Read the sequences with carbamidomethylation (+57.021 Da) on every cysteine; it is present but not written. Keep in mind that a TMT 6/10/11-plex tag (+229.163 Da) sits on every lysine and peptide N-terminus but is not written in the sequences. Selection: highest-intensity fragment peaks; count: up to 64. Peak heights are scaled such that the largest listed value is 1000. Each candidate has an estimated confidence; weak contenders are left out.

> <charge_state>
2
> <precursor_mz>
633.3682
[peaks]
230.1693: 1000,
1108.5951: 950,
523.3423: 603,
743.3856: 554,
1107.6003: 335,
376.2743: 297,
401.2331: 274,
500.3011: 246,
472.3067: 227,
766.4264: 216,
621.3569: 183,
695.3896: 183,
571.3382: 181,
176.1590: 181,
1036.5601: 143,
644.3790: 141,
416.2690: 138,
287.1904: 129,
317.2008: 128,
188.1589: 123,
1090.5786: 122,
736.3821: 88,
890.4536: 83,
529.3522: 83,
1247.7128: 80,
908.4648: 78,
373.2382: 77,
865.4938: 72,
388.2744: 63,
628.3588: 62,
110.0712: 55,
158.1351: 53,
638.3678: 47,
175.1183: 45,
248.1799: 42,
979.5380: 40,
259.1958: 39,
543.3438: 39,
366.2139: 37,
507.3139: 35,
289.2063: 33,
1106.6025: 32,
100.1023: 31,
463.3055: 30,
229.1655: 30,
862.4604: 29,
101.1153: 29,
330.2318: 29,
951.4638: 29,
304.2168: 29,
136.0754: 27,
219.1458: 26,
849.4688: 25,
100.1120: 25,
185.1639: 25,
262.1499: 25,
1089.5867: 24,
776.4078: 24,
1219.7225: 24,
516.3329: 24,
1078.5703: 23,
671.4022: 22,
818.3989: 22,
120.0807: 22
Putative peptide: GNVAGDFK
How sure: 0.99
Mods: only the fixed ones; Chemical formula: C51[13C]8H94N12[15N]2O16; Calculated mass: 1264.7181 Da; Precursor error: +2.9 ppm; Matched intensity: 55%; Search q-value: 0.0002; Observed mass: 1264.722 Da; Residues the ladder does not order: none
Fragment annotation:
mz,ion
376.2743,y1
523.3423,y2
638.3678,y3
695.3896,y4
766.4264,y5
865.4938,y6
979.5380,y7
287.1904,b1
401.2331,b2
500.3011,b3
571.3382,b4
628.3588,b5
743.3856,b6
890.4536,b7
259.1958,a1
373.2382,a2
472.3067,a3
543.3438,a4
862.4604,a7
120.0807,immonium F
230.1693,tag ion

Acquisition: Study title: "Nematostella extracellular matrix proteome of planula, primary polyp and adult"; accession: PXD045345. organism=Nematostella vectensis. The sample: material: decellularized mesoglea (extracellular matrix). Protein digestion was performed with trypsin. What were the spectra measured on? Q Exactive.